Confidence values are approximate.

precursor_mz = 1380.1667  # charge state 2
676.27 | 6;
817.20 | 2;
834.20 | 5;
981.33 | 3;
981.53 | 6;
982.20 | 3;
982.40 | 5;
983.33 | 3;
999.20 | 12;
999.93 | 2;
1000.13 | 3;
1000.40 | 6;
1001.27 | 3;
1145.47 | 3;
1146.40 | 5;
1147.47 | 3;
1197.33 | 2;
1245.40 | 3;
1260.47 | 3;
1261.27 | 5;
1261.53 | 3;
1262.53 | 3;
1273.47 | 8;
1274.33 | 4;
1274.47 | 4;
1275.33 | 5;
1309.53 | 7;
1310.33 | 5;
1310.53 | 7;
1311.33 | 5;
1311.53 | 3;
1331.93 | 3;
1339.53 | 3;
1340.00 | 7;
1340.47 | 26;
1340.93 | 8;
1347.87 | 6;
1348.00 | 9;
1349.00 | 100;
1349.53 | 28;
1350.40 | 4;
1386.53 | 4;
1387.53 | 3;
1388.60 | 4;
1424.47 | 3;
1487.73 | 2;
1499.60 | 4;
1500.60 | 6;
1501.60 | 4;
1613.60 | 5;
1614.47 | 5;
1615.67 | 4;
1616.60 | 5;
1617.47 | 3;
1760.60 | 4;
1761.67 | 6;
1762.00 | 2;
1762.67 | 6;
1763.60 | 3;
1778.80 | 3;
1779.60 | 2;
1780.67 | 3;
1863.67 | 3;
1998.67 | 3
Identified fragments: 676.27 b3; 817.20 b5-NH3; 834.20 b5; 999.20 y8 or y16^2+; 1146.40 y9; 1147.47 y9 M+1; 1245.40 a8; 1260.47 y10; 1273.47 b8; 1274.33 b8 M+1; 1386.53 b9; 1387.53 b9 M+1; 1499.60 b10; 1613.60 b11; 1614.47 b11 M+1; 1761.67 y14-NH3; 1778.80 y14; 1779.60 y14 M+1
Peptide: [TMTpro]-DQQSAFYEILNM[Oxidation]PNLNEEQR
Confidence in the match: highly likely, 90%
Other contenders: -
Calculated mass: 2758.3193 Da
Cleavages seen: 7 of 19
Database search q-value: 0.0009

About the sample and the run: This sample is of Homo sapiens origin. Sample conditions: material: pluripotent stem cell chromatin; extract: anti-PCGF3+5 chromatin immunoprecipitation (RIME). Proteolysis: trypsin. The instrument was Orbitrap Fusion Lumos, and the fragmentation method was CID. MS2 resolution: low (0.5 m/z tolerance).